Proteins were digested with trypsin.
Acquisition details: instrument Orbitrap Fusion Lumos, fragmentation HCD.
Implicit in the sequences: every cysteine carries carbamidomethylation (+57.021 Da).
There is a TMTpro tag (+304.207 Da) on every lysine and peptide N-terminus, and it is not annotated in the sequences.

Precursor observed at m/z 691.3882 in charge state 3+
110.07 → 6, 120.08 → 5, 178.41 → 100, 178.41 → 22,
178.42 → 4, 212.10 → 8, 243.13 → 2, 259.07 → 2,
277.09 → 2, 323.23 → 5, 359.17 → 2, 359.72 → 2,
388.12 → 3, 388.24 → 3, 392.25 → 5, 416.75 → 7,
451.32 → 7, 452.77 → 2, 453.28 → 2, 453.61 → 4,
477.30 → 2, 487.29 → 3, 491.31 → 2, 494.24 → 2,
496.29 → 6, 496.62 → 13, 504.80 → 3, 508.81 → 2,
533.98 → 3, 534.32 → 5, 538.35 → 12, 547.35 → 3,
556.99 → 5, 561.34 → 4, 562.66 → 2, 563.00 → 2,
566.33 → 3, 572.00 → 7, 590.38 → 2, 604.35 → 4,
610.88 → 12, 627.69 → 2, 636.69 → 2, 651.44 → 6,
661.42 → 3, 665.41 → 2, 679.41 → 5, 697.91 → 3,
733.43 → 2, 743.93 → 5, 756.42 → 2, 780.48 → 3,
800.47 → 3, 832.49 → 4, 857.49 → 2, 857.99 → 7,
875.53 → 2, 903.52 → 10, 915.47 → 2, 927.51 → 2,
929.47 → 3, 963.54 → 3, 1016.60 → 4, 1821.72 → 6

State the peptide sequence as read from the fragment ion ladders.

Precursor record: m/z 691.3882 | charge 3+ | neutral mass 2071.143 Da.

We read the y series from the C-terminus, starting from water plus a proton (19.018):
y1 451.32: +432.30 = K(+304.21)
y2 538.35: +87.03 = S
y3 651.44: +113.09 = L/I
y4 780.48: +129.04 = E
y5 927.51: +147.03 = M(+15.99)
Remainder from the last y ion to MH+: 1144.64 = an open gap

Start at 1.007 (a proton) and follow the b series from the N-terminus:
b1 392.25: +391.24 = S with the terminal +304.21
b2 491.31: +99.06 = V
b3 590.38: +99.07 = V
b4 661.42: +71.04 = A
b(n) 832.49: +171.07 = maybe G + N; order not shown
b(n) 903.52: +71.03 = A
b(n) 1016.60: +113.08 = L/I

Between the cleavages of b 1016.60 and y 927.51, by the precursor mass: 129.05 = E

The steps fix SVVA<gap 171.07>ALEM(ox)ELSK, where a mass stands for residues that they leave open. Each L may be isoleucine.

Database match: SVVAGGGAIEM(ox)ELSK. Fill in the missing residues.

171.07 Da is GGG, whose residues add up to 171.064.
Peptide mass: 2071.148 Da (calculated).

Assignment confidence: very strong
Ions assigned:
538.35 y2
903.52 b8
451.32 y1
651.44 y3
392.25 b1
832.49 b7
1016.60 b9
661.42 b4
780.48 y4
875.53 a8
491.31 b2
590.38 b3
927.51 y5